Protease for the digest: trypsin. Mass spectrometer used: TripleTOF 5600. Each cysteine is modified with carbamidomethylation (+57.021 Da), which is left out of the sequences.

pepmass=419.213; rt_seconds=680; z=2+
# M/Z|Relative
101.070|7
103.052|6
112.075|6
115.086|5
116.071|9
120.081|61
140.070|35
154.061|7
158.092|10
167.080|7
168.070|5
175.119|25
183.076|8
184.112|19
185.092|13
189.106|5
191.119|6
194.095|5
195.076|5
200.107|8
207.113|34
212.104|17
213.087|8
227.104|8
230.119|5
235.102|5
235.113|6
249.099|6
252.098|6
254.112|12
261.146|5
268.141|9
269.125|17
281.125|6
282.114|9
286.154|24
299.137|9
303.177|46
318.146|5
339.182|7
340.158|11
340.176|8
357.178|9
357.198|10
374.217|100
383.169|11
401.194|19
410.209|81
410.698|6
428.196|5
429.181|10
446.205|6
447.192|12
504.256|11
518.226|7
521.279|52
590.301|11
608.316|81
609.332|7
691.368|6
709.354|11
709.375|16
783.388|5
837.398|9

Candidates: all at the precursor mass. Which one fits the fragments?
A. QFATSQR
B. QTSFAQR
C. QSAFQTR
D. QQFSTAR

Choice B, QTSFAQR. The b and y ion matches total 3 for A, 7 for B, 2 for C and 2 for D.

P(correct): 0.99
What each peak is: 175.12 (y1); 303.18 (y2); 374.22 (y3); 521.28 (y4); 261.15 (y4 2+); 608.32 (y5); 709.35 (y6); 158.09 (y1-NH3); 286.15 (y2-NH3); 504.26 (y4-NH3); 590.30 (y5-H2O); 212.10 (b2-H2O); 213.09 (b2-NH3); 299.14 (b3-H2O); 446.21 (b4-H2O); 447.19 (b4-NH3); 518.23 (b5-NH3); 101.07 (a1); 410.21 (precursor-H2O 2+); 410.70 (precursor-NH3 2+); 120.08 (F immonium)